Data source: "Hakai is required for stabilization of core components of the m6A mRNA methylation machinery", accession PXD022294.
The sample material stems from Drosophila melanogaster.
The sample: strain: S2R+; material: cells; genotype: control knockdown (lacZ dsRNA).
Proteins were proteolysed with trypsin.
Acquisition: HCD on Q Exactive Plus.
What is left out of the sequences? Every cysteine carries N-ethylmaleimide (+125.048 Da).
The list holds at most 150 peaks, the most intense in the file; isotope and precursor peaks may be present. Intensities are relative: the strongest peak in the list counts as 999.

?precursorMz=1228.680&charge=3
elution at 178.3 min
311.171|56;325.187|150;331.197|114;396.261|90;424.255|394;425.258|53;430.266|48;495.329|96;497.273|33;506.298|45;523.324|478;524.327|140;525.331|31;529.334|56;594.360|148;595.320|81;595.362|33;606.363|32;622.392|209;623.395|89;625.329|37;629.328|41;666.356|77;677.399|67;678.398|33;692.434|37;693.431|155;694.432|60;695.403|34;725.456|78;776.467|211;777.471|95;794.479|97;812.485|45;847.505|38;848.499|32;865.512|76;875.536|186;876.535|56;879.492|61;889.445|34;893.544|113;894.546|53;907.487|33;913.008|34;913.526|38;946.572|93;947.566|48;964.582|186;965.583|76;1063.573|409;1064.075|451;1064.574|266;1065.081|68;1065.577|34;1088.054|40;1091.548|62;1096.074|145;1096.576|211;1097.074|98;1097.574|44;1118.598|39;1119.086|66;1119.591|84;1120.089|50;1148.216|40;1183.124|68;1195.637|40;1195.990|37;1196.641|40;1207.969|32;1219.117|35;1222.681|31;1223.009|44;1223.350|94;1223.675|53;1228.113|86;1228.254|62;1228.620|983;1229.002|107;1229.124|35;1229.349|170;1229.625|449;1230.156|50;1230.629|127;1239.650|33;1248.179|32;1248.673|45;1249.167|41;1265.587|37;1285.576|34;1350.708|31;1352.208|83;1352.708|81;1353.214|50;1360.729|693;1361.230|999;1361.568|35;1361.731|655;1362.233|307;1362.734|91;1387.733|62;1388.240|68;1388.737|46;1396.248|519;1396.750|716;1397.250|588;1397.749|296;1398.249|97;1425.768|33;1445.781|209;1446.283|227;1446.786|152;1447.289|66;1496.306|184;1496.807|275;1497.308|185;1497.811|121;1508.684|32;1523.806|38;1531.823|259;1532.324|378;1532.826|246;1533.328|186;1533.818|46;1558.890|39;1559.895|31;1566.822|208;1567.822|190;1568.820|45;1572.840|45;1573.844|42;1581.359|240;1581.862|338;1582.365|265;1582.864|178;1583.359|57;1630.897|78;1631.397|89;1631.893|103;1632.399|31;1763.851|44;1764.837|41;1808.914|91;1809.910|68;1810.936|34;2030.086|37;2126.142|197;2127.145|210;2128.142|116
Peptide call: VPNLVVATVAPQLQQPPLQQHQQQQTSPVVVSPK
Posterior probability: 99%
Modified residues: none
Elemental formula: C164H271N47O49
Calculated monoisotopic mass: 3683.0159 Da
Intensity explained: 75%
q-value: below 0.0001
Organism: Drosophila melanogaster
Neutral mass: 3683.018 Da
Ions assigned: b3 at 311.17, internal PNL at 325.19, y3 at 331.20, a4 at 396.26, b4 at 424.26, b4 iso1 at 425.26, y4 at 430.27, a5 at 495.33, b5-NH3 at 506.30, b5 at 523.32, b5 iso1 at 524.33, b5 iso2 at 525.33, y5 at 529.33, internal PNLVVA at 594.36, internal PQLQQ at 595.32, internal PNLVVA iso1 at 595.36, b6 at 622.39, b6 iso1 at 623.40, b7 at 693.43, b7 iso1 at 694.43, y7 at 725.46, b8-H2O at 776.47, b8-H2O iso1 at 777.47, b8 at 794.48, y8 at 812.49, b9-H2O at 875.54, b9-H2O iso1 at 876.54, b9 at 893.54, b9 iso1 at 894.55, b10-H2O at 946.57, b10 at 964.58, b10 iso1 at 965.58, y19^2 at 1063.57, y19^2 iso1 at 1064.08, y19^2 iso2 at 1064.57, y19^2 iso3 at 1065.08, y20-H2O^2 at 1118.60, y20-NH3^2 at 1119.09, y20-NH3^2 iso1 at 1119.59, y20-NH3^2 iso2 at 1120.09, y21-NH3^2 at 1183.12, prec-H2O^3 at 1222.68, prec-H2O^3 iso1 at 1223.01, prec-H2O^3 iso2 at 1223.35, prec-H2O^3 iso3 at 1223.68, y22-NH3^2 at 1239.65, y22^2 at 1248.18, y22^2 iso1 at 1248.67, y22^2 iso2 at 1249.17, y24-NH3^2 at 1352.21, y24-NH3^2 iso1 at 1352.71, y24-NH3^2 iso2 at 1353.21, y24^2 at 1360.73, y24^2 iso1 at 1361.23, y24^2 iso2 at 1361.73, y24^2 iso3 at 1362.23, y25-NH3^2 at 1387.73, y25-NH3^2 iso1 at 1388.24, y25-NH3^2 iso2 at 1388.74, y25^2 at 1396.25, y25^2 iso1 at 1396.75, y25^2 iso2 at 1397.25, y25^2 iso3 at 1397.75, y13 at 1425.77, y26^2 at 1445.78, y26^2 iso1 at 1446.28, y26^2 iso2 at 1446.79, y26^2 iso3 at 1447.29, y27^2 at 1496.31, y27^2 iso1 at 1496.81, y27^2 iso2 at 1497.31, y27^2 iso3 at 1497.81, y28^2 at 1531.82, y28^2 iso1 at 1532.32, y28^2 iso2 at 1532.83, y28^2 iso3 at 1533.33, b15 at 1558.89, b15 iso1 at 1559.90, y29-NH3^2 at 1572.84, y29^2 at 1581.36, y29^2 iso1 at 1581.86, y29^2 iso2 at 1582.37, y29^2 iso3 at 1582.86, y30^2 at 1630.90, y30^2 iso1 at 1631.40, y30^2 iso2 at 1631.89, y30^2 iso3 at 1632.40, y19 at 2126.14, y19 iso1 at 2127.15, y19 iso2 at 2128.14
Likely also present: YTPATINQPDAQYINLTYLQK, charge 2, m/z 1228.13; its peaks: y7 at 879.49, b8 at 889.45, y13 at 1566.82, y15 at 1808.91